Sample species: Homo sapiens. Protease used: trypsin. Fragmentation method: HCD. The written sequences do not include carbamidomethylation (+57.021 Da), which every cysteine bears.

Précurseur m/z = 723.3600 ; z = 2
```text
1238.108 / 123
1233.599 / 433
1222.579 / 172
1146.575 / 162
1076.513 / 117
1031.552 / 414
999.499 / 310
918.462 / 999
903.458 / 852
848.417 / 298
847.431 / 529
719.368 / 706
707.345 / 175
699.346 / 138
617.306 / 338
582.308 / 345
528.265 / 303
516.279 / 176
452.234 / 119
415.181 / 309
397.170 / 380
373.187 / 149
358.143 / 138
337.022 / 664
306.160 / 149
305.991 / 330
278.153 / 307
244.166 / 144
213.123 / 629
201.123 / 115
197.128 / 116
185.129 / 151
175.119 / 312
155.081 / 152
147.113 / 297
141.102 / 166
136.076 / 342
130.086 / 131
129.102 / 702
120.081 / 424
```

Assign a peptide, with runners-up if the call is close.
(ac)-GISDLAQHYLMR, probability 90%

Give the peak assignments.
  136.076 immonium Y
  175.119 y1
  185.129 a2
  201.123 internal-IS
  213.123 b2
  306.160 y2
  397.170 b4-H2O
  415.181 b4
  516.279 y8^2
  528.265 b5
  582.308 y4
  617.306 y10^2
  719.368 y5
  847.431 y6
  918.462 y7
  1031.552 y8
  1146.575 y9
  1233.599 y10

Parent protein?
T-complex protein 1 subunit gamma (CCT3, P49368), residues 295 to 306.

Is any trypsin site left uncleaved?
The peptide contains none.

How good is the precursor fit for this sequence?
The error is -5.4 ppm relative to the theoretical m/z of 723.3639.